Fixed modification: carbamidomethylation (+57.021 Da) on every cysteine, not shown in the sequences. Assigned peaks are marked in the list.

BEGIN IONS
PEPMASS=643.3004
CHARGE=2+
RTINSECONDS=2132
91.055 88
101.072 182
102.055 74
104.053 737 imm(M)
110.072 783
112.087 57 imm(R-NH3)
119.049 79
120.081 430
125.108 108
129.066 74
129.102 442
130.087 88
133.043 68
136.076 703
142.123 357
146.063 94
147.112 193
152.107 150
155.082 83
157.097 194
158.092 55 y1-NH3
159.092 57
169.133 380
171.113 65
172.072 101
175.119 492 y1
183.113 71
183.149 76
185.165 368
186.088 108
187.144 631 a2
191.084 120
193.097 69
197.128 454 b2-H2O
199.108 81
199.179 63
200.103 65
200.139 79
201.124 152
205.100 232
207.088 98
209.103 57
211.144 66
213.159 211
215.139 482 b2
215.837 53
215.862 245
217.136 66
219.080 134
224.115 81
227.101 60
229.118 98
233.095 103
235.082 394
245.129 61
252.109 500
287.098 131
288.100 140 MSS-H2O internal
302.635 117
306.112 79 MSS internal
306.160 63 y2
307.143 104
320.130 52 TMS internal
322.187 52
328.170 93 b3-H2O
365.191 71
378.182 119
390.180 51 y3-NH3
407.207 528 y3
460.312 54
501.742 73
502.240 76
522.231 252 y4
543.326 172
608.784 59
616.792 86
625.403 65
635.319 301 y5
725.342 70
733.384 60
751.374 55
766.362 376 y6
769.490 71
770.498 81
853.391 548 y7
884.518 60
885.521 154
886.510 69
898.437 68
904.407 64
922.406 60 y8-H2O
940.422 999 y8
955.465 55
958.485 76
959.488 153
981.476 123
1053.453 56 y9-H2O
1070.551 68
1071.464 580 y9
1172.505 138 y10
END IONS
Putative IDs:
1) LTMSSMLDTMR, probability 99%
Modifications: none | Molecular formula: C51H92N14O18S3 | Mass error: -1.1 ppm | Backbone bonds with an ion: 10 of 10 | Organism: Echinococcus multilocularis | Precursor neutral mass: 1284.586 Da | Order taken from the database: none

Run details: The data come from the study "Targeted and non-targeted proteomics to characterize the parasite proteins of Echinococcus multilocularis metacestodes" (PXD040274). Organism of origin: Echinococcus multilocularis. The sample: material: metacestode vesicle tissue; method: nanoLC C18, Q Exactive, data-dependent label-free. Protease: trypsin. Fragmentation was carried out by HCD.